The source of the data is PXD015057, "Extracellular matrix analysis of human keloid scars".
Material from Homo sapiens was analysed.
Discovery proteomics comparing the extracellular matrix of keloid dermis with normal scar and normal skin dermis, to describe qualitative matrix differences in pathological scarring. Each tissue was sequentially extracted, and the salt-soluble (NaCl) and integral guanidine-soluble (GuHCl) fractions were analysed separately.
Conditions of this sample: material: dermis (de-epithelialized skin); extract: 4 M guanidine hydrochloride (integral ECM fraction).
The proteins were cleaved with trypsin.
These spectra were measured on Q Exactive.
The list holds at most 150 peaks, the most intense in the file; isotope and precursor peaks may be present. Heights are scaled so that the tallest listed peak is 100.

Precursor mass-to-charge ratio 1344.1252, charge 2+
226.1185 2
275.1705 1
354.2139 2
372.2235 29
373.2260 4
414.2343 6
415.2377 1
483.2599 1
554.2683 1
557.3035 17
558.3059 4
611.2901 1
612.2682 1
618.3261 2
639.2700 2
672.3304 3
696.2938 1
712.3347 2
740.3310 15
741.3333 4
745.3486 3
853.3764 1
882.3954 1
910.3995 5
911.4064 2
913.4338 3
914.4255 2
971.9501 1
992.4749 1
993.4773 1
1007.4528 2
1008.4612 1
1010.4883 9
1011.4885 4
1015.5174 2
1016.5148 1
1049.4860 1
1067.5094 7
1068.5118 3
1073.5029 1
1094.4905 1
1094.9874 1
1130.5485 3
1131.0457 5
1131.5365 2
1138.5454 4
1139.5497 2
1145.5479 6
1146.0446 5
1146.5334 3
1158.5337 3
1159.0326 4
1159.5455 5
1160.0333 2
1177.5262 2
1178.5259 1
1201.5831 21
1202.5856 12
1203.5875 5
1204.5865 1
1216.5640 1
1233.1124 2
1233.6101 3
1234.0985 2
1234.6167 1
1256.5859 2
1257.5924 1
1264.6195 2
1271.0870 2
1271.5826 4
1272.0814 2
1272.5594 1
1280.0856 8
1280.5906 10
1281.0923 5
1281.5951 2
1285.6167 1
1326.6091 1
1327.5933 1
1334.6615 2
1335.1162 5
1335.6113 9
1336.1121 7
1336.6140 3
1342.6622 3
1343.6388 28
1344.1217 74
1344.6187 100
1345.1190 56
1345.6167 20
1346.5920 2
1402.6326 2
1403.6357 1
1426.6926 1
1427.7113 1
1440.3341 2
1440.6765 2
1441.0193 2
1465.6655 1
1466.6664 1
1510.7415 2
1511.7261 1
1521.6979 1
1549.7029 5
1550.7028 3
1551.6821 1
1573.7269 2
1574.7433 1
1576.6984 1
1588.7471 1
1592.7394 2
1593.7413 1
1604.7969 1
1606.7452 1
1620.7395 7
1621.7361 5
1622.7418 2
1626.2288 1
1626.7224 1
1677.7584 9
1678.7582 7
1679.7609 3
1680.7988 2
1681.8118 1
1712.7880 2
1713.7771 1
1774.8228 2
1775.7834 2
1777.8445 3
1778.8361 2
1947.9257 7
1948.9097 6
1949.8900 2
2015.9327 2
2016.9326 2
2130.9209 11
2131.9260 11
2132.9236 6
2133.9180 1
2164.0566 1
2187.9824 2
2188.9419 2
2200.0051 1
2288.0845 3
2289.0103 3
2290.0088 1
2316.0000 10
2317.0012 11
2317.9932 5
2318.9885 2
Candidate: GAPGDRGEP[+15.9949]GPP[+15.9949]GPAGFAGPP[+15.9949]GADGQPGAK, 75% / another sequence or form, 25%
Observed mass: 2686.236 Da
Peak identities:
1344.6187 → parent++ 13C
1344.1217 → parent++
1345.1190 → parent++ 13C2
372.2235 → y(4)+
1345.6167 → parent++ 13C3
557.3035 → y(6)+
740.3310 → b(8)+
2131.9260 → b(24)+ 13C
2317.0012 → b(26)+ 13C
2130.9209 → b(24)+
2316.0000 → b(26)+
1280.5906 → y(28)++ 13C
1010.4883 → y(11)+
1677.7584 → b(19)+
1335.6113 → parent-NH3++
1280.0856 → y(28)++
1067.5094 → y(12)+
1336.1121 → parent-NH3++ 13C
1678.7582 → b(19)+ 13C
1947.9257 → y(22)+
1620.7395 → b(18)+
1145.5479 → y(25)++
2132.9236 → b(24)+ 13C2
910.3995 → b(10)+
2317.9932 → b(26)+ 13C2
1146.0446 → y(25)++ 13C
1281.0923 → y(28)++ 13C2
1621.7361 → b(18)+ 13C
1335.1162 → parent-H2O++
1549.7029 → b(17)+
373.2260 → y(4)+ 13C
558.3059 → y(6)+ 13C
1011.4885 → y(11)+ 13C
741.3333 → b(8)+ 13C
1138.5454 → y(13)+
1271.5826 → b(29)++ 13C
1068.5118 → y(12)+ 13C
1777.8445 → y(20)+
1550.7028 → b(17)+ 13C
1336.6140 → parent-NH3++ 13C2
913.4338 → y(10)+
672.3304 → y(7)+
1679.7609 → b(19)+ 13C2
1177.5262 → b(13)+
1778.8361 → y(20)+ 13C
1272.0814 → b(29)++ 13C2
1271.0870 → b(29)++
1139.5497 → y(13)+ 13C
226.1185 → b(3)+
712.3347 → a(8)+
1007.4528 → b(11)+
911.4064 → b(10)+ 13C
2015.9327 → b(23)+
1281.5951 → y(28)++ 13C3
1592.7394 → a(18)+
2187.9824 → b(25)+
1774.8228 → b(20)+
2016.9326 → b(23)+ 13C
1622.7418 → b(18)+ 13C2
1510.7415 → y(17)+
1680.7988 → y(19)+
354.2139 → y(4)-H2O+
1402.6326 → b(16)+
2318.9885 → b(26)+ 13C3
554.2683 → b(6)+
2133.9180 → b(24)+ 13C3
992.4749 → y(11)-H2O+
1593.7413 → a(18)+ 13C
993.4773 → y(11)-H2O+ 13C
1178.5259 → b(13)+ 13C
1521.6979 → a(17)+
1094.4905 → b(25)++
1094.9874 → b(25)++ 13C
1049.4860 → y(12)-H2O+
1403.6357 → b(16)+ 13C
1681.8118 → y(19)+ 13C
853.3764 → b(9)+
275.1705 → y(3)+
1008.4612 → b(11)+ 13C
483.2599 → y(5)-NH3+
1327.5933 → b(15)-H2O+
611.2901 → b(7)+
1285.6167 → y(14)+